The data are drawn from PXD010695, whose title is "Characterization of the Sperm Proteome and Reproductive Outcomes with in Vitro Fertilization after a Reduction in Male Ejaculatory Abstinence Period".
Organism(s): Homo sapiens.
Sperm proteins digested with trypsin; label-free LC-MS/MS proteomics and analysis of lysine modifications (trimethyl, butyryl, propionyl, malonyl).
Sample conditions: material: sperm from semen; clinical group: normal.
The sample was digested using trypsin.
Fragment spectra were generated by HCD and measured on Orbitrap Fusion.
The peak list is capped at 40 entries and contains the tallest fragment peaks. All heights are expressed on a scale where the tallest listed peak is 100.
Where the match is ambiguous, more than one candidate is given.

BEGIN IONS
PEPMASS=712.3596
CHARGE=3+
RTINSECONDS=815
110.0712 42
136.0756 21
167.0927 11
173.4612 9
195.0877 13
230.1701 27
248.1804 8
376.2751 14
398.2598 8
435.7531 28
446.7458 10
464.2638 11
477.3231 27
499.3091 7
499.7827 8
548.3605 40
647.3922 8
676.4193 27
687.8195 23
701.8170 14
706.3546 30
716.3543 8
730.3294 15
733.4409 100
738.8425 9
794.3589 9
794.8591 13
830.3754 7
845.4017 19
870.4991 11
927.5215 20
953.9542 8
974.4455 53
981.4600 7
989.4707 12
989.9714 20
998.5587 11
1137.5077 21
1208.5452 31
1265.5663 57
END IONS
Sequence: [TMT6plex]-PATGC[Carbamidomethyl]EEYAGHGQATK[TMT6plex] (99%)
Mods: a TMT 6/10/11-plex tag on the N-terminus, carbamidomethylation on C5 and a TMT 6/10/11-plex tag on K16
Chemical formula: C85[13C]8H145N23[15N]2O30S
Theoretical neutral mass: 2134.0519 Da
Precursor mass error: +2.4 ppm
Cleavages seen: 13 of 15
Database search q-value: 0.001
Protein match: Golgi-associated RAB2 interactor protein 4 (GARIN4, Q8IYT1)
Species: Homo sapiens
Precursor neutral mass: 2134.057 Da
Order not shown by the fragments: P1-A2, G4-C5
Peaks accounted for:
mz,ion
110.07,H immonium
136.08,Y immonium
167.09,GH-CO internal
195.09,GH internal
230.17,cleaved tag
376.28,y1
398.26,b2
435.75,y6²⁺
464.26,y7²⁺
477.32,y2
499.31,b3
499.78,y8²⁺
548.36,y3
676.42,y4
701.82,b11²⁺
706.35,p-H2O³⁺
716.35,b5
730.33,b12²⁺
733.44,y5
794.36,b13²⁺
794.86,b13²⁺+i
845.40,b6
870.50,y6
927.52,y7
974.45,b7
998.56,y8
1137.51,b8
1208.55,b9
1265.57,b10